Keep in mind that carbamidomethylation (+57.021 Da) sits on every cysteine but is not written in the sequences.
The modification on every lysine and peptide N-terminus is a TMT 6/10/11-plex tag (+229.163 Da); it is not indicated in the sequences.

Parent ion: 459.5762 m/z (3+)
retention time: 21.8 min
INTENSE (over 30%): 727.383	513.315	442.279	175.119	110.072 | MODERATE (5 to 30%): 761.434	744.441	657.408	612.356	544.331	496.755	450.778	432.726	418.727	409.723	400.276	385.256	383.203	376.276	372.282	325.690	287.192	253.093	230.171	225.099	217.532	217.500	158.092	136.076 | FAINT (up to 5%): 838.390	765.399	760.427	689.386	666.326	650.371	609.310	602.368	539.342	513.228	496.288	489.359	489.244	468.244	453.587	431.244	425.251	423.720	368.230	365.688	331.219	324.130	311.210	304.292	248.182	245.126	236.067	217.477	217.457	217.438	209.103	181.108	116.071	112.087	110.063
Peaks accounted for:
376.276: y1
539.342: y2
331.219: b1
609.310: b3
666.326: b4
838.390: b6
136.076: imm Y
230.171: tag ion
Shortlist:
  TYDGDGYK: probable, 90%
Mods: only the fixed ones | Theoretical neutral mass: 1375.7025 Da | Precursor mass error: +3.1 ppm | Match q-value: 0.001 | Source protein: Diphosphoinositol polyphosphate phosphohydrolase 1 (Nudt3, Q566C7) | Location: 11-18 | Order not fixed by the main ion series: Y2-D3, D5-G6
Looks chimeric with: GLPDDHAGPIR, charge 3, m/z 459.59; its peaks: y1 175.119, y3 385.256, b2 400.276, y4 442.279, y5 513.315, b4 612.356, y6 650.371, b5 727.383, y7 765.399

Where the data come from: Taxon: Rattus norvegicus. Sample conditions: material: adenohypophysis; multiplexed conditions: negative control and GnRH (gonadorelin) treated. Cleavage enzyme: trypsin. The measurements used Q Exactive HF as the mass spectrometer and HCD for fragmentation.